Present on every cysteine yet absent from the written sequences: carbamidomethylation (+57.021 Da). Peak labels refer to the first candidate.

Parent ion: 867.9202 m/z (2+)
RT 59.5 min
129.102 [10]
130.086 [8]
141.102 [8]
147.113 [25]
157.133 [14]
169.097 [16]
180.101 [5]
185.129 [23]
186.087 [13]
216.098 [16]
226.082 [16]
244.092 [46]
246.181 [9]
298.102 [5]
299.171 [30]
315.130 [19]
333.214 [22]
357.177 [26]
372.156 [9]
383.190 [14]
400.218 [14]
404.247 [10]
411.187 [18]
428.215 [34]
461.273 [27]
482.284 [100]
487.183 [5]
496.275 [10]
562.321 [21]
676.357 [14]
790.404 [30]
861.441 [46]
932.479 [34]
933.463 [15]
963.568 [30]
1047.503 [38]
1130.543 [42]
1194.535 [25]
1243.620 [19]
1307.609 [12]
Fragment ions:
ion	m/z
y1	147.11
y2	246.18
y3	333.21
y4	404.25
y5	461.27
y6	562.32
y7	676.36
y8	790.40
y9	861.44
y10	932.48
y11	1047.50
y12	1194.54
y13	1307.61
b2	185.13
b3	299.17
b4	428.22
y1-H2O	129.10
y1-NH3	130.09
y12-CH4SO	1130.54
y13-CH4SO	1243.62
b4-NH3	411.19
a2	157.13
a4	400.22
int. AN	186.09
int. NT	216.10
int. NE-H2O	226.08
int. NE	244.09
int. ANE	315.13
int. NEI	357.18
Ranking:
1. LANEIM(ox)DAANNTGASVK (very strong, 99%)
Modified residues: oxidation on M6; Formula: C70H119N21O28S; Precursor mass error: +0.2 ppm; Share of listed intensity explained: 75%; Backbone bonds with an ion: 15 of 16; Precursor neutral mass: 1733.826 Da; Stretches of unproven order: L1-A2

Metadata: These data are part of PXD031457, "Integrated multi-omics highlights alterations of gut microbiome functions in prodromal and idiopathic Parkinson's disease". Sample details: organism: human gut metagenome; material: feces; clinical group: idiopathic REM sleep behaviour disorder. The digest was prepared with trypsin. MS used: Q Exactive HF.